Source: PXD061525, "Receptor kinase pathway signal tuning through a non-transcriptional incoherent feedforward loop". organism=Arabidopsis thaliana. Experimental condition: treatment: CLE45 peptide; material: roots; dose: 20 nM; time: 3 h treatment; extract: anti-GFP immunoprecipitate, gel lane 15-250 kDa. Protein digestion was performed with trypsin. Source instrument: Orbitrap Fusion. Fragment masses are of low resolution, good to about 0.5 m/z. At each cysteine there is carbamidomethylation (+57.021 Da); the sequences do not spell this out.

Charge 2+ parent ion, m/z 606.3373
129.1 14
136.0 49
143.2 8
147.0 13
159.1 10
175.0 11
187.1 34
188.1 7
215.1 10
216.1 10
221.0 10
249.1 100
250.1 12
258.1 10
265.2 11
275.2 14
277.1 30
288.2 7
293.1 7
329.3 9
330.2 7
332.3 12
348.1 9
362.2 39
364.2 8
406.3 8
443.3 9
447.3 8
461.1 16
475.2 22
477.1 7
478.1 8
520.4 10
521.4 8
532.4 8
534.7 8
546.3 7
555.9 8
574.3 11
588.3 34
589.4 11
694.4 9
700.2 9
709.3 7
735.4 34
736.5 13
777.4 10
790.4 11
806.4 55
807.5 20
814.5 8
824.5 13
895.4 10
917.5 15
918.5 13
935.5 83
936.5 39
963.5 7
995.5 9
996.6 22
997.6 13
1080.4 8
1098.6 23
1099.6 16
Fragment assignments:
y1-H2O	129.1
immonium Y	136.0
y1	147.0
a2	249.1
y2-NH3	258.1
y2	275.2
b2	277.1
y3	362.2
b3	406.3
y4	475.2
b4	477.1
y5	588.3
y5+i	589.4
a6	709.3
y6	735.4
y6+i	736.5
y7	806.4
y7+i	807.5
y8-H2O	917.5
y8	935.5
y8+i	936.5
y9-H2O	1080.4
y9	1098.6
y9+i	1099.6
Best candidate: LYEAFLLSQK, firm
Molecular formula: C58H90N12O16; Mass error: +0.2 ppm; Bond coverage: 9 of 9; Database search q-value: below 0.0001; Neutral mass: 1210.660 Da; Stretches of unproven order: none